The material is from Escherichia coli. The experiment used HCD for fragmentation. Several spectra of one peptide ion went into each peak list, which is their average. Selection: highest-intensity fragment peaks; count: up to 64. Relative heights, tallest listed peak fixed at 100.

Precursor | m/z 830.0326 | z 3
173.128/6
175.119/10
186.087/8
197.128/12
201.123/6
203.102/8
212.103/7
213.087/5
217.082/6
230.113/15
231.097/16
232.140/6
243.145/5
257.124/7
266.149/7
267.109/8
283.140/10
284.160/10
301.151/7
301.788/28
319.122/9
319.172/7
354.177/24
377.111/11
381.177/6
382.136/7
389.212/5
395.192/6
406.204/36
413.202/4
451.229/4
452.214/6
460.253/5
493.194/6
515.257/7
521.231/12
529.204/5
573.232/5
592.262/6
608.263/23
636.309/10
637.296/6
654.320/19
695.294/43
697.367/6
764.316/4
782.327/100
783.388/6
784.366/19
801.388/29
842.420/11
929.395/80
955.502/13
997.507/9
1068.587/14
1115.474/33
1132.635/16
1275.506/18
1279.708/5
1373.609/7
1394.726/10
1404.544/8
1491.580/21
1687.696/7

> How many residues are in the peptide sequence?
Residues: 23.

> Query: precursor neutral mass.
2487.076 Da [(m/z − 1.00728) × 3].

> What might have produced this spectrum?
{"QTAPAGQFPVSEC[Carbamidomethyl]WFSSSDSSGR": "high"}

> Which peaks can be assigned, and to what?
175.119 [y1]; 232.140 [y2]; 319.172 [y3]; 406.204 [y4]; 521.231 [y5]; 608.263 [y6]; 695.294 [y7]; 782.327 [y8]; 929.395 [y9]; 1115.474 [y10]; 1275.506 [y11]; 1404.544 [y12]; 1491.580 [y13]; 1687.696 [y15]; 230.113 [b2]; 301.151 [b3]; 654.320 [b7]; 801.388 [b8]; 997.507 [b10]; 1373.609 [b13]; 764.316 [y8-H2O]; 212.103 [b2-H2O]; 213.087 [b2-NH3]; 283.140 [b3-H2O]; 381.177 [b4-NH3]; 451.229 [b5-H2O]; 452.214 [b5-NH3]; 636.309 [b7-H2O]; 637.296 [b7-NH3]; 784.366 [b8-NH3]; 186.087 [internal-GQ]; 197.128 [internal-PV]; 217.082 [internal-SE]; 257.124 [internal-AGQ]; 266.149 [internal-PVS-H2O]; 284.160 [internal-PVS]; 354.177 [internal-PAGQ]; 377.111 [internal-SEC[Carbamidomethyl]]; 413.202 [internal-PVSE]; 573.232 [internal-PVSEC[Carbamidomethyl]]